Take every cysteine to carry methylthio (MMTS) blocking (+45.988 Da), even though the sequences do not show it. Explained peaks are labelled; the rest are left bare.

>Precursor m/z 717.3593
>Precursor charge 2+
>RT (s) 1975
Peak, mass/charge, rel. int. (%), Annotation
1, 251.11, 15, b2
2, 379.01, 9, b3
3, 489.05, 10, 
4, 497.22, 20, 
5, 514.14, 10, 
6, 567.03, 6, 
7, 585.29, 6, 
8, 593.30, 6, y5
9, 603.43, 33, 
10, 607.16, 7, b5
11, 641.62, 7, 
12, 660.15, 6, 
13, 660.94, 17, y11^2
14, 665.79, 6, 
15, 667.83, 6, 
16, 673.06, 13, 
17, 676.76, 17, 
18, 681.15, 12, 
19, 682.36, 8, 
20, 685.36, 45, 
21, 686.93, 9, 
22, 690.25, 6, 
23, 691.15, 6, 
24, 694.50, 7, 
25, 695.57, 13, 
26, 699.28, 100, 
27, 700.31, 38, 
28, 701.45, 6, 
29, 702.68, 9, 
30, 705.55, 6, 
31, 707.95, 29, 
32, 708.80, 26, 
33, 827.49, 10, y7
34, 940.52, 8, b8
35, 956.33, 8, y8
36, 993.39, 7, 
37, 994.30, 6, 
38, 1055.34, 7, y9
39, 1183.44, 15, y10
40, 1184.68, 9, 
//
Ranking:
* LHQVEYAVEAM(+15.99)K [very strong, 99%]
Modified residues: oxidation on M11; Molecular formula: C63H100N16O20S; Error: +1.4 ppm; Matched intensity: 17%; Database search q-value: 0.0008; Protein match: Proteasome subunit alpha type-1 (pas-6, O44156); Residues: 19-30; Protein's organism: Caenorhabditis elegans; Residues whose order the peaks leave open: Y6-A7, E9-K12

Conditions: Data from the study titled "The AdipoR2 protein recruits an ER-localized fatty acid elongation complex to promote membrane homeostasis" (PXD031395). The study's record names Caenorhabditis elegans and Homo sapiens. Proteins were cut into peptides with trypsin. The data were collected using CID fragmentation. Fragments were measured at unit resolution, so match them within 0.5 m/z.